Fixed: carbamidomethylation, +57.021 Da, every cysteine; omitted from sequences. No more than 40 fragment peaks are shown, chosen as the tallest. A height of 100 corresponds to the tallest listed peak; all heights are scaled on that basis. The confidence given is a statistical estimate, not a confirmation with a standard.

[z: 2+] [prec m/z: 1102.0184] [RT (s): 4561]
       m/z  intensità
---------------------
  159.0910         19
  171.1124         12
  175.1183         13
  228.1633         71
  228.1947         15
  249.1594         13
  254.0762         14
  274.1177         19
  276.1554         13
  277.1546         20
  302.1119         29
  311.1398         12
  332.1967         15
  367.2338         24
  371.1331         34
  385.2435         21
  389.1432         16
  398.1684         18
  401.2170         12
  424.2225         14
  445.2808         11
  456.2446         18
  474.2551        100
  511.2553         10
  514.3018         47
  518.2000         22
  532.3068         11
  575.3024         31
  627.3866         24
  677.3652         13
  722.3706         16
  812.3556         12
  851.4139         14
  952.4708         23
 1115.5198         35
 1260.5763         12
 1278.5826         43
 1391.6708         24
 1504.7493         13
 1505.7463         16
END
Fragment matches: 159.0910 imm W, 249.1594 internal YL-CO, 274.1177 a2, 276.1554 y2, 277.1546 internal YL, 302.1119 b2, 311.1398 internal FY, 371.1331 b3-H2O, 389.1432 b3, 398.1684 internal SFY, 424.2225 internal FYL, 456.2446 y4-H2O, 474.2551 y4, 511.2553 internal SFYL, 518.2000 b4-H2O, 575.3024 y5, 722.3706 y6, 812.3556 b6, 851.4139 y7, 952.4708 y8, 1115.5198 y9, 1260.5763 y10-H2O, 1278.5826 y10, 1391.6708 y11, 1504.7493 y12, 1505.7463 y12 isotope
Candidate: DWSFYLLYYTEFTPTEK (near certain)
Calculated monoisotopic mass: 2202.0197 Da
Error: +1.1 ppm
Source protein: Beta-2-microglobulin (B2M, P61769)
Location: 79-95
Organism: Homo sapiens
Observed mass: 2202.022 Da
Order taken from the database: D1-W2, F4-Y5, P14-T15, E16-K17

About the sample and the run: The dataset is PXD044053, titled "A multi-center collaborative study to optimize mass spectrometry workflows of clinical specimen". Source organism: Homo sapiens. Protein cleavage by trypsin. Ion dissociation was performed by HCD.